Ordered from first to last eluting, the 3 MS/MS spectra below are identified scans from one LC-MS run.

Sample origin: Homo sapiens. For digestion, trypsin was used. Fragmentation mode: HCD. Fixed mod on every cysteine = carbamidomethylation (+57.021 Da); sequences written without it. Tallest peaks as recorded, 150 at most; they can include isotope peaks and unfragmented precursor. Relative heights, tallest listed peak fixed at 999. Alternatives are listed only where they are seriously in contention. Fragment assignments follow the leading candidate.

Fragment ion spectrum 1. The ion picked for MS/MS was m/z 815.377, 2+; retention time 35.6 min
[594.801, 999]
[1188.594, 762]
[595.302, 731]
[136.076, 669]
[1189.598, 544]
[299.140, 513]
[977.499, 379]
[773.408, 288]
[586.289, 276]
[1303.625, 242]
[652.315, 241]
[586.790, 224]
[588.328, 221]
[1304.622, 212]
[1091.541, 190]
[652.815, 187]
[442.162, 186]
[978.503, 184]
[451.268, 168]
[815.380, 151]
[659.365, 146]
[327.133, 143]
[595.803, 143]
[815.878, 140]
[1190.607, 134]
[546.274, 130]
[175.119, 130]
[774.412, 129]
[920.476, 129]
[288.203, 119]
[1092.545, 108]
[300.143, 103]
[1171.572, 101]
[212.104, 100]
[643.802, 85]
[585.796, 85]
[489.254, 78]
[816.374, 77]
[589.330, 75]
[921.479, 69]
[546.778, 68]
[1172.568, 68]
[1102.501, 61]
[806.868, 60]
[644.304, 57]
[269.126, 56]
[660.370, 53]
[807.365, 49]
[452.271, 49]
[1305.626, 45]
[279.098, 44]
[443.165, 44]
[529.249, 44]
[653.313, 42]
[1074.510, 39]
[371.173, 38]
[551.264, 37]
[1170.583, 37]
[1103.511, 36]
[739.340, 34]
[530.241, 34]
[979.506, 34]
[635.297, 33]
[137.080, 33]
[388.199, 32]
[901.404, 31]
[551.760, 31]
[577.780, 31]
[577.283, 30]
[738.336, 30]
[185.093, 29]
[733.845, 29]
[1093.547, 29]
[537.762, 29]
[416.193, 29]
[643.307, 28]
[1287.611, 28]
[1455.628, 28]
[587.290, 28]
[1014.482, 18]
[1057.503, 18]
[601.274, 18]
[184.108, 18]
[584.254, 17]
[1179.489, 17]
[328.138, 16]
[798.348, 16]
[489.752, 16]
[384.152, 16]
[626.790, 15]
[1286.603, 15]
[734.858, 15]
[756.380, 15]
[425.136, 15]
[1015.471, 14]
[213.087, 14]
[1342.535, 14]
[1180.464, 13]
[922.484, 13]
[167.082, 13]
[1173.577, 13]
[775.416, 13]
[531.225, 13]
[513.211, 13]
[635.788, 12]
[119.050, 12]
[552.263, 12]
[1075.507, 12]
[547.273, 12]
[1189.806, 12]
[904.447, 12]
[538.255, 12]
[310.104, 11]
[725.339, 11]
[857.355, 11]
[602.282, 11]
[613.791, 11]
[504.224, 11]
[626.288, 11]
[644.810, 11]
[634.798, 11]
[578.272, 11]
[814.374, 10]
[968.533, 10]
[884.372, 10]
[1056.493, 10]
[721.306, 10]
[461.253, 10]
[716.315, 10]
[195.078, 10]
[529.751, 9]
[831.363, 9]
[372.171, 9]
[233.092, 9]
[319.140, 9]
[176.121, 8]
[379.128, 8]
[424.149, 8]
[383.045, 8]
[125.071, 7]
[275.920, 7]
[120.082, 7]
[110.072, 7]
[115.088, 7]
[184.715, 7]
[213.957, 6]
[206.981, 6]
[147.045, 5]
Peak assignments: 175.119 -> y1 +R; 288.203 -> y2 +L; 451.268 -> y3 +Y; 588.328 -> y4 +H; 659.365 -> y5 +A; 773.408 -> y6 +N; 920.476 -> y7 +F; 977.499 -> y8 +G; 489.254 -> y8++; 1091.541 -> y9 +N; 546.274 -> y9++; 1188.594 -> y10 +P; 594.801 -> y10++; 1303.625 -> y11 +D; 652.315 -> y11++; 733.845 -> y12++ +Y; 327.133 -> b2 +YY; 442.162 -> b3 +D; 857.355 -> b7; 1179.489 -> b10 +NAH; 1455.628 -> b12 +YL; 756.380 -> y6-NH3; 1074.510 -> y9-NH3; 537.762 -> y9-NH3++; 1171.572 -> y10-NH3; 586.289 -> y10-NH3++; 1286.603 -> y11-NH3; 643.307 -> y11-H2O++; 643.802 -> y11-NH3++; 725.339 -> y12-NH3++; 424.149 -> b3-H2O; 299.140 -> a2; 806.868 -> prec-NH3++; 815.380 -> prec++; 184.108 -> internal PN-CO; 185.093 -> internal DP-CO; 212.104 -> internal PN; 213.087 -> internal DP; 269.126 -> internal PNG; 279.098 -> internal YD; 319.140 -> internal NGF; 372.171 -> internal AHY; 384.152 -> internal DPNG; 416.193 -> internal PNGF; 530.241 -> internal PNGFN; 601.274 -> internal PNGFNA; 110.072 -> immonium H; 120.082 -> immonium F; 136.076 -> immonium Y; 137.080 -> immonium Y 13C; 176.121 -> y1 13C; 300.143 -> a2 13C; 328.138 -> b2 13C; 443.165 -> b3 13C; 452.271 -> y3 13C; 489.752 -> y8++ 13C; 546.778 -> y9++ 13C; 586.790 -> y10-NH3++ 13C; 587.290 -> y10-NH3++ 13C2; 589.330 -> y4 13C; 595.302 -> y10++ 13C; 595.803 -> y10++ 13C2; 602.282 -> internal PNGFNA 13C; 644.304 -> y11-NH3++ 13C; 644.810 -> y11-NH3++ 13C2; 652.815 -> y11++ 13C; 653.313 -> y11++ 13C2; 660.370 -> y5 13C; 774.412 -> y6 13C; 775.416 -> y6 13C2; 807.365 -> prec-NH3++ 13C; 815.878 -> prec++ 13C; 816.374 -> prec++ 13C2; 921.479 -> y7 13C; 922.484 -> y7 13C2; 978.503 -> y8 13C; 979.506 -> y8 13C2; 1075.507 -> y9-NH3 13C; 1092.545 -> y9 13C; 1093.547 -> y9 13C2; 1172.568 -> y10-NH3 13C; 1173.577 -> y10-NH3 13C2; 1189.598 -> y10 13C; 1190.607 -> y10 13C2; 1304.622 -> y11 13C; 1305.626 -> y11 13C2
Best match: YYDPNGFNAHYLR [very strong]
Modified residues: none; Stretches of unproven order: none

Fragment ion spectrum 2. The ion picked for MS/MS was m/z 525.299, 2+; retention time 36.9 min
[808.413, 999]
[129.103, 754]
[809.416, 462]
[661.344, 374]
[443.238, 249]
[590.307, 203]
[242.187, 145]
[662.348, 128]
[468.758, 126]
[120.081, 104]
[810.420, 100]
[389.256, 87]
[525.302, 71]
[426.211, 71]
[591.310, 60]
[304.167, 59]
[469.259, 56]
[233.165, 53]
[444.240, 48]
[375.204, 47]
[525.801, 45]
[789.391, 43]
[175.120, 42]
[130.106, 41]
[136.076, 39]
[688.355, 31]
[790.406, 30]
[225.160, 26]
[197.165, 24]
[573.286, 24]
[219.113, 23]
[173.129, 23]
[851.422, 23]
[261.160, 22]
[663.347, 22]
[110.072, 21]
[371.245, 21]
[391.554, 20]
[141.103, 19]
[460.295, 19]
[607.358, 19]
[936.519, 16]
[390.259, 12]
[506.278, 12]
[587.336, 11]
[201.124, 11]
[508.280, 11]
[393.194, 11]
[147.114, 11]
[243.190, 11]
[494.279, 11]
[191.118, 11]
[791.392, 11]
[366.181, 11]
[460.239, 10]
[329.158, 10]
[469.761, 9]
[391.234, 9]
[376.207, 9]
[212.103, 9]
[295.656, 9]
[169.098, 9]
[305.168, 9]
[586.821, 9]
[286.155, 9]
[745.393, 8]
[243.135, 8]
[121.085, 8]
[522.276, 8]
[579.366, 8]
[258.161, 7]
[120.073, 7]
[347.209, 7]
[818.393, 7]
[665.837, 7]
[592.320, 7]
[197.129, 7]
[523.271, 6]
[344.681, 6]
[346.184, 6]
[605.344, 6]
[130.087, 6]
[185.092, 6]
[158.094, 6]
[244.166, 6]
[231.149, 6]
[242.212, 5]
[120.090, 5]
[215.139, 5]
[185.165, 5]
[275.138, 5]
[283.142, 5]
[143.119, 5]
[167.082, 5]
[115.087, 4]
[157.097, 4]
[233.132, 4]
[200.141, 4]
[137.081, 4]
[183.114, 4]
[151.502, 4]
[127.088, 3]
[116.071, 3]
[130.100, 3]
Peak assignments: 175.120 -> y1 +R; 346.184 -> y3 +NG; 443.238 -> y4 +P; 590.307 -> y5 +F; 295.656 -> y5++; 661.344 -> y6 +A; 808.413 -> y7 +F; 468.758 -> y8++ +K; 242.187 -> b2 +LK; 389.256 -> b3 +F; 460.295 -> b4 +A; 607.358 -> b5 +F; 158.094 -> y1-NH3; 329.158 -> y3-NH3; 426.211 -> y4-NH3; 791.392 -> y7-NH3; 225.160 -> b2-NH3; 371.245 -> b3-H2O; 579.366 -> a5; 525.302 -> prec++; 191.118 -> internal FA-CO; 212.103 -> internal PN; 219.113 -> internal FA; 347.209 -> internal KFA; 366.181 -> internal FAF; 494.279 -> internal KFAF; 120.081 -> immonium F; 121.085 -> immonium F 13C; 243.190 -> b2 13C; 390.259 -> b3 13C; 444.240 -> y4 13C; 469.259 -> y8++ 13C; 469.761 -> y8++ 13C2; 525.801 -> prec++ 13C; 591.310 -> y5 13C; 662.348 -> y6 13C; 663.347 -> y6 13C2; 809.416 -> y7 13C; 810.420 -> y7 13C2
Best match: LKFAFPNGR [very strong]
Modified residues: none; Stretches of unproven order: N7-G8

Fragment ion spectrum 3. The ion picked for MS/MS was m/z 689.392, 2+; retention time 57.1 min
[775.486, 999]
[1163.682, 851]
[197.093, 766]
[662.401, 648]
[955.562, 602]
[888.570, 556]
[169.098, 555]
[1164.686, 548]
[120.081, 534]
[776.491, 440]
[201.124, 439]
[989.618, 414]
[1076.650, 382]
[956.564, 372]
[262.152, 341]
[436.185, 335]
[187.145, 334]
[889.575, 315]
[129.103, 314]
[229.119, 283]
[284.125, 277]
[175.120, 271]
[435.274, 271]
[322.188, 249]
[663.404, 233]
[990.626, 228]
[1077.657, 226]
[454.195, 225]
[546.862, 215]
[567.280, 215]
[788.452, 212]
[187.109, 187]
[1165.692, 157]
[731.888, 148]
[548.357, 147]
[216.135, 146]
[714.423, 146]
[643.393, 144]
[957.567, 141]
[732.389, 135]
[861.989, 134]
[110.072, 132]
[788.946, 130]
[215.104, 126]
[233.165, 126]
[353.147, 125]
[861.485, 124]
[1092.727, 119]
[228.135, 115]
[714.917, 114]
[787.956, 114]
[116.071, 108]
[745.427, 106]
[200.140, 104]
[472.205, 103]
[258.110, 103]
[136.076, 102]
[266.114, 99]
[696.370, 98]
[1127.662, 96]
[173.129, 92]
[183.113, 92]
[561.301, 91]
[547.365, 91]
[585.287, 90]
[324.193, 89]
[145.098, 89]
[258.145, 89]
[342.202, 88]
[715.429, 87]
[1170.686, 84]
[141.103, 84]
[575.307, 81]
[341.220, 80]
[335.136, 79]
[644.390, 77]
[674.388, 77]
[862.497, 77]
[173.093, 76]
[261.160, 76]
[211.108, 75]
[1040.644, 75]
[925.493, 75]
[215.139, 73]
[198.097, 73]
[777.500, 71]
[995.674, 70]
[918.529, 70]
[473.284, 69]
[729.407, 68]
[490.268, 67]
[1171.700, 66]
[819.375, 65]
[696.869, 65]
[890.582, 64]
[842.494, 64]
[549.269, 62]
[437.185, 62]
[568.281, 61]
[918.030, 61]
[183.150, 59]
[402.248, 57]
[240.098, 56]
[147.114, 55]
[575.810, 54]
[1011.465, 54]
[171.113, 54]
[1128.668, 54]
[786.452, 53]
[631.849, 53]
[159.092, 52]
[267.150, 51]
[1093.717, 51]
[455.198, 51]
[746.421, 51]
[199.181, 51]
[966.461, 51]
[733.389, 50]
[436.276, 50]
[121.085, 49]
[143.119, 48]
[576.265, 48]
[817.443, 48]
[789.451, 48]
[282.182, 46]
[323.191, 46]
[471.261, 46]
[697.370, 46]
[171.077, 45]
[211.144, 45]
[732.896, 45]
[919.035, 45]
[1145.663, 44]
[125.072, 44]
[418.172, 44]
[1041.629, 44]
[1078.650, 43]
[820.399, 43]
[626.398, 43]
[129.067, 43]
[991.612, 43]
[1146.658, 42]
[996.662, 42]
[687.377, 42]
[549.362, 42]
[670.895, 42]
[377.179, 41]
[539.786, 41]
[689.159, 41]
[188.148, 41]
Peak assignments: 175.120 -> y1 +R; 322.188 -> y2 +F; 435.274 -> y3 +L; 548.357 -> y4 +I; 662.401 -> y5 +N; 775.486 -> y6 +L; 888.570 -> y7 +L; 989.618 -> y8 +T; 1076.650 -> y9 +S; 1163.682 -> y10 +S; 215.104 -> b2 +(+42.01)-TA; 1145.663 -> y10-H2O; 197.093 -> b2-H2O; 284.125 -> b3-H2O; 472.205 -> b5-H2O; 585.287 -> b6-H2O; 116.071 -> a1; 187.109 -> a2; 187.145 -> internal TL-CO; 200.140 -> internal LN-CO; 215.139 -> internal TL; 228.135 -> internal LN; 233.165 -> internal LF-CO; 261.160 -> internal LF; 341.220 -> internal LLN; 120.081 -> immonium F; 121.085 -> immonium F 13C; 188.148 -> internal TL-CO 13C; 198.097 -> b2-H2O 13C; 323.191 -> y2 13C; 436.276 -> y3 13C; 549.362 -> y4 13C; 663.404 -> y5 13C; 776.491 -> y6 13C; 777.500 -> y6 13C2; 889.575 -> y7 13C; 890.582 -> y7 13C2; 990.626 -> y8 13C; 1077.657 -> y9 13C; 1146.658 -> y10-H2O 13C; 1164.686 -> y10 13C; 1165.692 -> y10 13C2
Best match: (+42.01)-TASSTLLNILFR [very strong]
Modified residues: acetylation on the N-terminus; Stretches of unproven order: T1-A2